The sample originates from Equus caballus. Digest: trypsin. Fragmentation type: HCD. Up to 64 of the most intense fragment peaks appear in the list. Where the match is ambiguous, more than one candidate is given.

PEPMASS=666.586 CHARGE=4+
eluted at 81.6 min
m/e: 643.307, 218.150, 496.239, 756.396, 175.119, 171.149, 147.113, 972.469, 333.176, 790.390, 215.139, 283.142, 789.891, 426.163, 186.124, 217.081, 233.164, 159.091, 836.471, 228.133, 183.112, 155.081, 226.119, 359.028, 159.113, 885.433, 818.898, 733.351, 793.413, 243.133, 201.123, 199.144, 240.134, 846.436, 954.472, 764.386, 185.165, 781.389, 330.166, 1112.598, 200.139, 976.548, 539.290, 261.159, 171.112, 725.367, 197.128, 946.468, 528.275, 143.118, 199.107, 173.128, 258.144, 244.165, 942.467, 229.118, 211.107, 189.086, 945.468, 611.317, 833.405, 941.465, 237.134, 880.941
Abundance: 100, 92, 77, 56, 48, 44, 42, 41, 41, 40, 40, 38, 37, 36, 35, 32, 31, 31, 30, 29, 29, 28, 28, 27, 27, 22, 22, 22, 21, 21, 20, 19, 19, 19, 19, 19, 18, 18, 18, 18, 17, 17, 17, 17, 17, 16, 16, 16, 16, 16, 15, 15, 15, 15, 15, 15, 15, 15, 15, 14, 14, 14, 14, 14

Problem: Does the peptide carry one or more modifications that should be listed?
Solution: Negative.

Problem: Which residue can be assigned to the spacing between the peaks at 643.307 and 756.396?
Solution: That is a gap of 113.089, so it matches leucine or isoleucine (L/I) (residue mass 113.084).

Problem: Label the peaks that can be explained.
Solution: 643.307 = y(5), 218.150 = y(2), 496.239 = y(4), 756.396 = y(6), 147.113 = y(1), 972.469 = y(8), 333.176 = y(3), 790.390 = y(13)++, 215.139 = IE-CO internal, 789.891 = b(14)++, 426.163 = FYD internal, 186.124 = GK internal, 217.081 = SE internal, 233.164 = LF-CO internal, 228.133 = b(2), 885.433 = y(7), 243.133 = IE internal, 201.123 = y(2)-NH3, 240.134 = EK-H2O internal, 846.436 = b(15)++, 954.472 = b(17)++, 781.389 = b(14)-NH3++, 330.166 = EIS internal, 200.139 = a(2), 261.159 = LF internal, 171.112 = GI internal, 725.367 = b(13)++, 528.275 = b(5), 143.118 = GI-CO internal, 258.144 = EK internal, 229.118 = VE internal, 211.107 = b(2)-NH3, 189.086 = SE-CO internal, 945.468 = b(17)-H2O++, 611.317 = b(11)++, 237.134 = HV internal, 880.941 = b(16)-H2O++

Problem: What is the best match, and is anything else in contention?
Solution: {"INGKDGIEKEHVEEISELFYDAK": "99%"}

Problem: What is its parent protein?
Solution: RuvB-like helicase (RUVBL1, A0A9L0R5U3), residues 395 to 417.

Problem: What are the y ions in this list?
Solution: y1, y2, y3, y4, y5, y6, y7, y8 and y13.

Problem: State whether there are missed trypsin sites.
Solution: Yes, 2; the enzyme did not cut after K4 and K9.

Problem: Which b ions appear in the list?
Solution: b2, b5, b11, b13, b14, b15 and b17.